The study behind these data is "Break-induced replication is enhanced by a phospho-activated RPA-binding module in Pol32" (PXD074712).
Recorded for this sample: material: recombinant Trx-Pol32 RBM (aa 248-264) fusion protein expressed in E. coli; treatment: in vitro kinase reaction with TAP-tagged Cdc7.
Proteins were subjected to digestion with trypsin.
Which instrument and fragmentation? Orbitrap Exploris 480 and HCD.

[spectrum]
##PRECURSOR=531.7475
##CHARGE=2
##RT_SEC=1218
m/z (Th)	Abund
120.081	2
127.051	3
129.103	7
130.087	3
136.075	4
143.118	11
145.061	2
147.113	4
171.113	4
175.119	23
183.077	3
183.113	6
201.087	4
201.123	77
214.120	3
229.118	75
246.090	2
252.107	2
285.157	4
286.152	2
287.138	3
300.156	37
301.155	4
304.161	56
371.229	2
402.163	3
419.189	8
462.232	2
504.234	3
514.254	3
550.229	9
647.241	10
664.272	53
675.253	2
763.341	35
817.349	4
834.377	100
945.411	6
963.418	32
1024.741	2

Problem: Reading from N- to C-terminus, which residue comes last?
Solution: The residue is arginine (R).

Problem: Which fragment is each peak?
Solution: y1+ +R = 175.119, y2+ +E = 304.161, y3+ +D = 419.189, y4+ +M = 550.229, y5+ +N = 664.272, y6+ +V = 763.341, y7+ +A = 834.377, y8+ +E = 963.418, b2+ +VE = 229.118, b3+ +A = 300.156, y2-H2O+ = 286.152, y2-NH3+ = 287.138, y3-NH3+ = 402.163, y5-NH3+ = 647.241, y7-NH3+ = 817.349, y8-H2O+ = 945.411, a2+ = 201.123, internal AV-CO = 143.118, internal AV = 171.113, internal EA-H2O = 183.077, internal EA = 201.087, internal VN = 214.120, internal NM = 246.090, internal AVN = 285.157

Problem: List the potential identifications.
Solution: VEAVNMDER
Probability correct: 99%